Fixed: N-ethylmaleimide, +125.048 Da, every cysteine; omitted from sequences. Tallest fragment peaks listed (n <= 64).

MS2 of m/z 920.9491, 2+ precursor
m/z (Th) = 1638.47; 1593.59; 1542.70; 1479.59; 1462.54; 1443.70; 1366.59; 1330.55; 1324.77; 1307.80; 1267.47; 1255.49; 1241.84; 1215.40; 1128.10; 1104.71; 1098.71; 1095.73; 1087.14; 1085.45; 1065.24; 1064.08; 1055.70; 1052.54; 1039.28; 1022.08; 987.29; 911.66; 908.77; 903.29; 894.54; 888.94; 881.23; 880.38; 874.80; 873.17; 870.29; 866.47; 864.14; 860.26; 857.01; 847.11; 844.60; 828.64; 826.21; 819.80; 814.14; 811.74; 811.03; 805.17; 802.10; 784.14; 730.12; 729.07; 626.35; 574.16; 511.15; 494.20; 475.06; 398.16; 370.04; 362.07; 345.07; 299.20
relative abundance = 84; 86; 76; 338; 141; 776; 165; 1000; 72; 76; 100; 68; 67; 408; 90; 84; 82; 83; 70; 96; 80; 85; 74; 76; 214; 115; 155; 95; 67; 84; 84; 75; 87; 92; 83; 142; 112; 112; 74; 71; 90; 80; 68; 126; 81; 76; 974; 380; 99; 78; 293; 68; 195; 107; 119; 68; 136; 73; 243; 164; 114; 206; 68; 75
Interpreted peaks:
| m/z | ion |
|---|---|
| 1330.55 | y10+ |
| 1443.70 | y11+ |
| 1215.40 | y9+ |
| 1479.59 | b12+ |
| 802.10 | y6+ |
| 475.06 | y4+ |
| 1039.28 | b9+ |
| 362.07 | y3+ |
| 1366.59 | b11+ |
| 398.16 | b4+ |
| 987.29 | y8+ |
| 873.17 | y7+ |
| 1462.54 | b12-NH3+ |
| 511.15 | b5+ |
| 828.64 | y13++ |
| 626.35 | b6+ |
| 370.04 | a4+ |
| 1267.47 | b10+ |
| 911.66 | parent-H2O++ |
| 1593.59 | b13+ |
| 819.80 | y13-H2O++ |
| 1542.70 | y12+ |
| 299.20 | b3+ |
| 864.14 | y14++ |
| 574.16 | y5+ |
| 784.14 | y6-H2O+ |
| 345.07 | y3-NH3+ |
Leading candidate: LANVIDCNACVINTK (near certain, 99%)
Chemical formula: C78H129N21O26S2; Precursor mass error: -1.2 ppm; Matched intensity: 56%; Cleavages seen: 13 of 14; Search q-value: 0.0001; Precursor neutral mass: 1839.884 Da; Order not shown by the fragments: T14-K15

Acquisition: The proteins were cleaved with trypsin. How were the spectra acquired? On Orbitrap Fusion Lumos, using CID. Fragment m/z values are accurate only to about 0.5.